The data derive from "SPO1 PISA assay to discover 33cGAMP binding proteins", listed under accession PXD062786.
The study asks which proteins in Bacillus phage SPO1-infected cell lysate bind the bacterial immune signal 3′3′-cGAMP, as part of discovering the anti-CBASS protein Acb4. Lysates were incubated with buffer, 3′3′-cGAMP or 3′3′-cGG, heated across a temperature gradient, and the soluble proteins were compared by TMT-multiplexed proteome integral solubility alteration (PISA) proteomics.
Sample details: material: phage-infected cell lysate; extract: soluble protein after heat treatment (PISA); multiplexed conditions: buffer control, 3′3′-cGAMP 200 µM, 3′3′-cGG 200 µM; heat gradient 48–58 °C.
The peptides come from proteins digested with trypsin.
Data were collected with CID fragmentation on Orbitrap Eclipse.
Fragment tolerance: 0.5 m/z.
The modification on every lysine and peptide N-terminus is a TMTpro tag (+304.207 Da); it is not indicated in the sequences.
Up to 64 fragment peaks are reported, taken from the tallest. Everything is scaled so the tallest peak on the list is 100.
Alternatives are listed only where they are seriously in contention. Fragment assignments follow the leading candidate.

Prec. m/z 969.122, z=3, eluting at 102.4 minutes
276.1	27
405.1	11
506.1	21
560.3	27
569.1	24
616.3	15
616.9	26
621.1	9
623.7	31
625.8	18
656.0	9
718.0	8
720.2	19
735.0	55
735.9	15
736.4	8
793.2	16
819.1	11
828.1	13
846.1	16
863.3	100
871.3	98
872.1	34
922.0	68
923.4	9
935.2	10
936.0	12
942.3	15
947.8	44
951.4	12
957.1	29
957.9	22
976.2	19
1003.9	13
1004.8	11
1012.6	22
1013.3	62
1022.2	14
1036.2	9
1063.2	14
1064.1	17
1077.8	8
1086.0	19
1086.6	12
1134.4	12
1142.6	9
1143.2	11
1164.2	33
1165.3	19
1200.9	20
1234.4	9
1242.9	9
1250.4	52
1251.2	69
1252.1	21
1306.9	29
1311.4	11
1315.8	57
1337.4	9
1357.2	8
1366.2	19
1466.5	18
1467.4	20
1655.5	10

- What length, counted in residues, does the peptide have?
  22 residues long.

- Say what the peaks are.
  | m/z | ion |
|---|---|
| 276.1 | y2 |
| 405.1 | y3 |
| 506.1 | y4 |
| 621.1 | y5 |
| 656.0 | y11++ |
| 718.0 | y6-NH3 |
| 720.2 | y12++ |
| 735.0 | y6 |
| 735.9 | y6 M+1 |
| 793.2 | b4 |
| 819.1 | y14-H2O++ |
| 828.1 | y14++ |
| 846.1 | y7-NH3 |
| 863.3 | y7 |
| 871.3 | b12++ |
| 922.0 | b13++ or b5 |
| 935.2 | y16++ |
| 976.2 | y8 |
| 1022.2 | b15++ |
| 1036.2 | b6 |
| 1063.2 | y9 |
| 1086.0 | b16++ |
| 1143.2 | b17++ |
| 1164.2 | y10 |
| 1165.3 | y10 M+1 |
| 1200.9 | b18++ |
| 1250.4 | b8 |
| 1251.2 | b19++ |
| 1311.4 | y11 |
| 1315.8 | b20++ |
| 1337.4 | b9 |
| 1366.2 | b21++ |
| 1466.5 | b10 |
| 1467.4 | b10 M+1 |
| 1655.5 | y14 |

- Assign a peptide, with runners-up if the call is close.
  M(+15.99)NNLENTLSEQM(+15.99)TSLQNDTETR
Conf.: 0.99

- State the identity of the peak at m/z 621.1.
  Peak m/z 621.1 -> y5: the last 5 residues (DTETR), charge 1+.